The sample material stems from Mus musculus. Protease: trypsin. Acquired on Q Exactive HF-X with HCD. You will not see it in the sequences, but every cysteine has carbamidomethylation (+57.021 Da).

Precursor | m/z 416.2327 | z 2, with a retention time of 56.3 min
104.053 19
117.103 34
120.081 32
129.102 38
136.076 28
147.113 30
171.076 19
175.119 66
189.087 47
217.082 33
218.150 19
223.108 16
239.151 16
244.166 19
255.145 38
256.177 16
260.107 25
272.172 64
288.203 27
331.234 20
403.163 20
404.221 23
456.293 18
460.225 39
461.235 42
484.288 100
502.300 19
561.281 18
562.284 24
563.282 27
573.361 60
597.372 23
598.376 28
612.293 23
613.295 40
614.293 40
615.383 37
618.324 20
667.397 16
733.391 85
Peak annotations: 175.12 y1 +R; 502.30 y4 +DIV; 615.38 y5 +L; 217.08 b2 +SE; 256.18 y2-18; 484.29 y4-18; 597.37 y5-18; 189.09 a2
Proposed sequence: SELDIVR, possible; alternatively TDLDVIR, unlikely
Different peptides fit this precursor.
Precursor neutral mass: 830.451 Da